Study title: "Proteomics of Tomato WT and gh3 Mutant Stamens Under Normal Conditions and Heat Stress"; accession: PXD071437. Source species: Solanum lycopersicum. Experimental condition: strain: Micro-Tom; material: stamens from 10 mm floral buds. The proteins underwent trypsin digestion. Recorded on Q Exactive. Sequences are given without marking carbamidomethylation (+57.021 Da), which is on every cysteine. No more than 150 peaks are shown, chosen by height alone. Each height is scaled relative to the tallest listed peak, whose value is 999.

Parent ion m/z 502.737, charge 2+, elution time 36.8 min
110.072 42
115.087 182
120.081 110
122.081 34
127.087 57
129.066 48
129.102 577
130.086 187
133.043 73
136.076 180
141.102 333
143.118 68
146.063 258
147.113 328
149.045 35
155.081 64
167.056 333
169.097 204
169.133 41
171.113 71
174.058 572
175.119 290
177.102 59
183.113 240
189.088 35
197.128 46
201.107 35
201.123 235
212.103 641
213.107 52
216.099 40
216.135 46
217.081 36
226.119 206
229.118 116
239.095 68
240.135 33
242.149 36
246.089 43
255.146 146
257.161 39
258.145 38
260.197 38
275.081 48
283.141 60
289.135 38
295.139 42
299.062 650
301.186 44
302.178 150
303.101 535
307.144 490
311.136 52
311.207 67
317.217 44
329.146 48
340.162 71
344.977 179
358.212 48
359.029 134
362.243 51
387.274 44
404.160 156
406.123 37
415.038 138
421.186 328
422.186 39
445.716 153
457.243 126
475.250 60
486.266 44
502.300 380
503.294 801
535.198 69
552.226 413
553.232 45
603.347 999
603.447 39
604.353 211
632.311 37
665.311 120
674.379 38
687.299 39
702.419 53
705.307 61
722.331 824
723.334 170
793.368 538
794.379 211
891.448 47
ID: GGPAGIMNCK, 99%
Modified residues: only the fixed ones | Elemental formula: C40H69N13O13S2 | Explained intensity: 38% | Cleavages seen: 8 of 9 | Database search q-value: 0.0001 | Measured neutral mass: 1003.459 Da | Stretches of unproven order: none
Peaks accounted for: 129.10 is y1-H2O | 130.09 is y1-NH3 | 133.04 is imm(C(cam)) | 147.11 is y1 | 212.10 is b3 | 213.11 is b3 M+1 | 226.12 is int(GPA) | 242.15 is int(AGI) | 255.15 is a4 | 283.14 is b4 | 289.14 is y2-H2O | 307.14 is y2 | 340.16 is b5 | 404.16 is y3-NH3 | 406.12 is int(MNC) | 421.19 is y3 | 422.19 is y3 M+1 | 445.72 is y8(2+) | 535.20 is y4-NH3 | 552.23 is y4 | 553.23 is y4 M+1 | 665.31 is y5 | 705.31 is y6-NH3 | 722.33 is y6 | 723.33 is y6 M+1 | 793.37 is y7